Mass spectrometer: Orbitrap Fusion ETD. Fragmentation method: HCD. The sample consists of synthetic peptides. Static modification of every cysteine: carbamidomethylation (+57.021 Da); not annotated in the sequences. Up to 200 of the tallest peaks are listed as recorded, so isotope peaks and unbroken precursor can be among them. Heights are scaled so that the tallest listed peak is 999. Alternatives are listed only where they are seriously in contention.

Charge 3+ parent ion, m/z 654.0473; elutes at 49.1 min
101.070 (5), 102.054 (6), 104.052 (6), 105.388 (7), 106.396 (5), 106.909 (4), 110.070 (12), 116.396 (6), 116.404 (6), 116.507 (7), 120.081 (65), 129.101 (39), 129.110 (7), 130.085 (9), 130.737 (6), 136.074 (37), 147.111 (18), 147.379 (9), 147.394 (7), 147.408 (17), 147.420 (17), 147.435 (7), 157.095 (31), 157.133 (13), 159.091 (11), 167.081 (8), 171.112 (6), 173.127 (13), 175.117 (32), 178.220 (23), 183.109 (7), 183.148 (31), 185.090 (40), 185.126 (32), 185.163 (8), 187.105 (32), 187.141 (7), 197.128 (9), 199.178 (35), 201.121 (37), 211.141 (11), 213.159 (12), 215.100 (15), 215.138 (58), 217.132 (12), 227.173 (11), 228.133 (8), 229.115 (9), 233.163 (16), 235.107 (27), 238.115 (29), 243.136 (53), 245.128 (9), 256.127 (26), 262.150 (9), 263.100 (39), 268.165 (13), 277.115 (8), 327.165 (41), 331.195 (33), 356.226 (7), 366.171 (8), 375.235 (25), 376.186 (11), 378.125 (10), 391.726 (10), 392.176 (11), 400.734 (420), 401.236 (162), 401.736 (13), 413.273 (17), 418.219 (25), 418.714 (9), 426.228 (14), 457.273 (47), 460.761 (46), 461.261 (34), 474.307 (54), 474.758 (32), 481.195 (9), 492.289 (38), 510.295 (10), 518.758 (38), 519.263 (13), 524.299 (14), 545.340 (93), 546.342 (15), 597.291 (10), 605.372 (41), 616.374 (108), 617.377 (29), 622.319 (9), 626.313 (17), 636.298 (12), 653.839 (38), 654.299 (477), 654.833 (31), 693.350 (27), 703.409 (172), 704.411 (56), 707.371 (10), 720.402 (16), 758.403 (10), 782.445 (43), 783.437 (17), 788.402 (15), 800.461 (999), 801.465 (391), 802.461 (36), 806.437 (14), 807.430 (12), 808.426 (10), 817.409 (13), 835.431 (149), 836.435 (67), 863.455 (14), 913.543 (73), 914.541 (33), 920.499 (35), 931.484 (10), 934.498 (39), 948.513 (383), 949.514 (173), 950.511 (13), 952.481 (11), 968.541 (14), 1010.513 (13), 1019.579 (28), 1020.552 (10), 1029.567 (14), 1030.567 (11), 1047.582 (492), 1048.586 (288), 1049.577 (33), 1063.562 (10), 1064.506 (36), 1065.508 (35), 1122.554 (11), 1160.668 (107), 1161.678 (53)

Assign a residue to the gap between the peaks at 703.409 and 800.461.
For a gap of 97.052, the match is proline (P), with residue mass 97.053.

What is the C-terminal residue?
Arginine (R).

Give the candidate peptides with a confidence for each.
1. LQIHLDDIVIPSAAVISR (confidence 99%)

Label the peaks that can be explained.
800.461: y8; 1047.582: b9; 400.734: y8²⁺; 801.465: y8 M+1; 948.513: b8; 1048.586: b9 M+1; 949.514: b8 M+1; 703.409: y7; 401.236: y8²⁺ M+1; 835.431: b7; 616.374: y6; 1160.668: b10; 545.340: y5; 913.543: y9; 836.435: b7 M+1; 704.411: y7 M+1; 474.307: y4; 1161.678: b10 M+1; 457.273: y9²⁺; 782.445: y8-H2O; 605.372: b5; 327.165: int. PSAA; 185.090: int. PS; 492.289: b4; 201.121: int. IS; 802.461: y8 M+2; 1049.577: b9 M+2; 914.541: y9 M+1; 175.117: y1; 474.758: b8²⁺; 183.148: int. IP-CO; 157.095: int. PS-CO; 238.115: int. PSA-H2O; 617.377: y6 M+1; 1019.579: a9; 256.127: int. PSA; 418.219: b7²⁺; 375.235: y3; 783.437: y8-NH3; 720.402: b6; 546.342: y5 M+1; 426.228: int. PSAAV; 1029.567: b9-H2O; 524.299: b9²⁺; 950.511: b8 M+2; 173.127: int. IS-CO; 401.736: y8²⁺ M+2; 817.409: b7-H2O; 110.070: imm H; 213.159: int. IV; 807.430: a7; 211.141: int. IP; 1030.567: b9-H2O M+1; 931.484: b8-NH3; 391.726: y8-H2O²⁺; 808.426: a7 M+1; 418.714: b7²⁺ M+1; 229.115: int. LD; 245.128: y2-NH3; 262.150: y2; 366.171: int. HLD; 185.163: int. IV-CO; 167.081: int. PS-H2O; 183.109: int. IS-H2O; 129.110: imm R; 171.112: int. AV; 101.070: imm Q